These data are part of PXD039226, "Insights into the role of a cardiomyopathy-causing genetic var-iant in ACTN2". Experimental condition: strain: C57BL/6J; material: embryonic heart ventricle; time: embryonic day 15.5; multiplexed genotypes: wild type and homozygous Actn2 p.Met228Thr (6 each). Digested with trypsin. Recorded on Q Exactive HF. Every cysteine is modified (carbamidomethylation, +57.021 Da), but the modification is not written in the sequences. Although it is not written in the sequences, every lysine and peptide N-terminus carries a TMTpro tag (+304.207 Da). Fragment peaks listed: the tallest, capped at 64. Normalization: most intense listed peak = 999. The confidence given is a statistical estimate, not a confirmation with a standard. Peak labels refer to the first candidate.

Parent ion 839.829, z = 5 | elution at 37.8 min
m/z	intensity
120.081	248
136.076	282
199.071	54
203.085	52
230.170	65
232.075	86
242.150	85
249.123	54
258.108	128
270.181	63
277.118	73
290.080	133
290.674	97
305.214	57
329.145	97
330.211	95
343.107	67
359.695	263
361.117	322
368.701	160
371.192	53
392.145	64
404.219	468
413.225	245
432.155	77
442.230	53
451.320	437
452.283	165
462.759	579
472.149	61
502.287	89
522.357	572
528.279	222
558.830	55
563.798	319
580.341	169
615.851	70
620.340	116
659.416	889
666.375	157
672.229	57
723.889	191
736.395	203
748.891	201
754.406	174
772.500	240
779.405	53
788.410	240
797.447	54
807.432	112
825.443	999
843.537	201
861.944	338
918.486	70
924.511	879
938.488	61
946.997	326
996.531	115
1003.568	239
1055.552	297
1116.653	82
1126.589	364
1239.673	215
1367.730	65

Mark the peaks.
mz,ion
451.320,y1
522.357,y2
659.416,y3
330.211,y3++
772.500,y4
843.537,y5
1003.568,y6
502.287,y6++
1116.653,y7
558.830,y7++
615.851,y8++
666.375,y9++
723.889,y10++
788.410,y11++
861.944,y12++
918.486,y13++
946.997,y14++
996.531,y15++
452.283,b1
580.341,b2
754.406,b4
825.443,b5
924.511,b6
1055.552,b7
1126.589,b8
1239.673,b9
1367.730,b10
779.405,y11-H2O++
938.488,y14-NH3++
736.395,b4-H2O
807.432,b5-H2O
797.447,a5
203.085,MA internal
232.075,AC internal
242.150,LQ internal
249.123,FE-CO internal
258.108,QE internal
270.181,LVG internal
277.118,FE internal
290.080,CE internal
329.145,QEA internal
343.107,EAC-H2O internal
361.117,EAC internal
371.192,LQE internal
392.145,FED internal
432.155,ACEA internal
442.230,ALQE internal
120.081,imm(F)
136.076,imm(Y)
305.214,cleaved tag

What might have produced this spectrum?
FQSSAVMALQEACEAYLVGLFEDTNLCAIHAK
Confidence: confident